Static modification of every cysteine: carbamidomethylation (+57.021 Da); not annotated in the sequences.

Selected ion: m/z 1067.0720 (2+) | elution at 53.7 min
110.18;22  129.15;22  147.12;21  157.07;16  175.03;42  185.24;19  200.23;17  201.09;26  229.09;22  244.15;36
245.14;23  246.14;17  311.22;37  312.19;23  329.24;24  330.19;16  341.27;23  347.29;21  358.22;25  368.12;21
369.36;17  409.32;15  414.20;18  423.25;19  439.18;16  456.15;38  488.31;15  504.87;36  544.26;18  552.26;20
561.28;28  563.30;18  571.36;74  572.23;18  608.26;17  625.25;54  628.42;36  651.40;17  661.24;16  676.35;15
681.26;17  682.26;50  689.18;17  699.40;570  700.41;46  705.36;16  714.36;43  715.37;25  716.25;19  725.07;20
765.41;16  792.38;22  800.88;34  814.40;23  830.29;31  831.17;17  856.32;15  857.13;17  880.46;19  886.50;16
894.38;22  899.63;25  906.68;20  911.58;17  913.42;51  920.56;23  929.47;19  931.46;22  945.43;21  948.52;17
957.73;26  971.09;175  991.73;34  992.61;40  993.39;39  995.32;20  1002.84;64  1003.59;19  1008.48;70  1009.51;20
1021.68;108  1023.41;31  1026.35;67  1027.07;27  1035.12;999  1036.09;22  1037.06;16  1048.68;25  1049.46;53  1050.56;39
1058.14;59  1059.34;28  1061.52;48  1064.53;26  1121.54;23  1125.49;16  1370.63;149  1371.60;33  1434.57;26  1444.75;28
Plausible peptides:
- M[Oxidation]AQGERPLILPPDAPMRPK - secure, 99%
Monoisotopic mass: 2132.1235 Da; Mass error: +2.8 ppm; Intensity explained: 24%; Bonds covered: 10 of 18; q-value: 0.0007; Measured neutral mass: 2132.129 Da
Annotation: y6 (699.40), y9 (1008.48), precursor-H2O²⁺ (1058.14), y6 M+1 (700.41), y5 (628.42), y2 (244.15), y13 (1444.75), y10²⁺ (561.28), b2-H2O (201.09), b8 (899.63), b3-H2O (329.24), y7 (814.40), y10 (1121.54), y1-H2O (129.15), b3 (347.29), y1 (147.12), y9 M+1 (1009.51)

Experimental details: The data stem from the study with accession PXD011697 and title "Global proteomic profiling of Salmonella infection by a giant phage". The sample was prepared from Salmonella phage SPN3US. Experimental condition: material: cells; medium: M9CA medium with glucose. Digestion was done with trypsin. Spectra from Orbitrap Fusion Lumos. Expect fragment mass errors of up to 0.5 m/z.